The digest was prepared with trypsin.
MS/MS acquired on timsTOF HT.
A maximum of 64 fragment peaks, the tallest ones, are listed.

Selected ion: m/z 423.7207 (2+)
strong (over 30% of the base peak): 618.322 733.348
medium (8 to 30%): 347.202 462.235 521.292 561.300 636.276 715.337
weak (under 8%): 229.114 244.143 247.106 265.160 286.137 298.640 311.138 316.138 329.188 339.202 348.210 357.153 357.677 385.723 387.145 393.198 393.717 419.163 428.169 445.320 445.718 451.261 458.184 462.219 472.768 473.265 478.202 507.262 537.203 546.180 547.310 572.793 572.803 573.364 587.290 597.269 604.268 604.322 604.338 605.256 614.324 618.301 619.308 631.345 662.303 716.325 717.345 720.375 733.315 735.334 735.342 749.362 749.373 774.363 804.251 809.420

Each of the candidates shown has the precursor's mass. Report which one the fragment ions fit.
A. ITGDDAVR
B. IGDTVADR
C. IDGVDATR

Chosen: C (IDGVDATR). Matched b and y ion counts: 1 for A, 3 for B and 7 for C.

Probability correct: 99%
Ion assignments: 347.202: y3; 462.235: y4; 561.300: y5; 618.322: y6; 733.348: y7; 229.114: b2; 286.137: b3; 329.188: y3-H2O; 715.337: y7-H2O; 716.325: y7-NH3